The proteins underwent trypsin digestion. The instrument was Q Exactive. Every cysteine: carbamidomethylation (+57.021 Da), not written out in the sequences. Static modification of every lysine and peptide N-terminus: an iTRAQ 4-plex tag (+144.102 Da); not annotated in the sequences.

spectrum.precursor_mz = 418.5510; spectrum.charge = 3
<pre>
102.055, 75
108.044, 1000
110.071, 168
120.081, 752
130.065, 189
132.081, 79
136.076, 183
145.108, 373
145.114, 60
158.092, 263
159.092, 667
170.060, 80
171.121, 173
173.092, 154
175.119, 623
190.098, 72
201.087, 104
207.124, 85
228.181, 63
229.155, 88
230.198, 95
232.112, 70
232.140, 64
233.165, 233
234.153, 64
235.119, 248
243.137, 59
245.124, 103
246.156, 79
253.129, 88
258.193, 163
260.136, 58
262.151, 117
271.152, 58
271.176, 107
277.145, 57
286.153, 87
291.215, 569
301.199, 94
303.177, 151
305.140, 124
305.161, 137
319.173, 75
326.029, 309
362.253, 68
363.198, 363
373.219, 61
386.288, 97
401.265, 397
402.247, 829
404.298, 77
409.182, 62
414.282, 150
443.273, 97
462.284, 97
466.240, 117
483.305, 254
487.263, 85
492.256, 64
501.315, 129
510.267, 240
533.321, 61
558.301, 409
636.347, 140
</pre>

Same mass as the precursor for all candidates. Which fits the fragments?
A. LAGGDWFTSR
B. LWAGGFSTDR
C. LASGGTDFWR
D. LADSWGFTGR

Final answer: A, LAGGDWFTSR. Matched b and y ions by option: 7 for A, 2 for B, 2 for C and 3 for D.

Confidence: firm, 99%
Assigned peaks:
- y1, 175.119
- y2, 262.151
- y3, 363.198
- y4, 510.267
- b1, 258.193
- b4, 443.273
- b5, 558.301
- y1-17, 158.092
- y2-17, 245.124
- y4-18, 492.256
- a1, 230.198
- imm F, 120.081
- imm W, 159.092
- intact tag, 145.108